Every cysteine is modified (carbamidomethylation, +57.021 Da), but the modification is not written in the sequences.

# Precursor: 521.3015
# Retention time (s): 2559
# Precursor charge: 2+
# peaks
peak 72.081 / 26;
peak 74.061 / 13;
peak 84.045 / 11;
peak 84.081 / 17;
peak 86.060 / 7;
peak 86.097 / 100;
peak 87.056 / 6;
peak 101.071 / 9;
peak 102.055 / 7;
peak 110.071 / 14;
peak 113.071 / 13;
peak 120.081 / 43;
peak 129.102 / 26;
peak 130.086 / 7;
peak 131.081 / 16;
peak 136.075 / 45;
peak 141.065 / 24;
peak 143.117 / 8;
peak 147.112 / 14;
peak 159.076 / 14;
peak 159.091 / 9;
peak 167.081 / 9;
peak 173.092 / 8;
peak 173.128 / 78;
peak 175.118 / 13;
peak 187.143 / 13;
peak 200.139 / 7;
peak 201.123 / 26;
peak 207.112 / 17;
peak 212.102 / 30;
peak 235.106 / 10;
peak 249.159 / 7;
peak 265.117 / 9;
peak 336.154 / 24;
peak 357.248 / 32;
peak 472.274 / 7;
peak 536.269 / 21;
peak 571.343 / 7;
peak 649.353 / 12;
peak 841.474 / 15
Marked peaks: [(147.112, "y1"), (357.248, "y3"), (472.274, "y4"), (571.343, "y5"), (841.474, "y8"), (201.123, "b2"), (129.102, "y1-H2O"), (130.086, "y1-NH3"), (173.128, "a2"), (72.081, "V immonium"), (84.081, "K-NH3 immonium"), (86.097, "L/I immonium"), (87.056, "N immonium")]
Potential peptides:
#1 SLGNVVDPLK, almost certain
PTMs: none
Elemental formula: C46H80N12O15
Intensity explained: 47%
Backbone bonds with an ion: 5 of 9
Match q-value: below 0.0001
Source protein: isoleucine--tRNA ligase (PTTT1_LOCUS362, A0A8J9WZV3)
Position in protein: 169-178
Measured neutral mass: 1040.588 Da
Order not fixed by the main ion series: S1-L2, G3-V5, P8-L9

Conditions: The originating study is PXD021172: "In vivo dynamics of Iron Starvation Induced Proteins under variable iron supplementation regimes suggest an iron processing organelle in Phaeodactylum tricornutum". The material is from Phaeodactylum tricornutum. The sample: material: cells. Protease: trypsin. The instrument was Q Exactive Plus.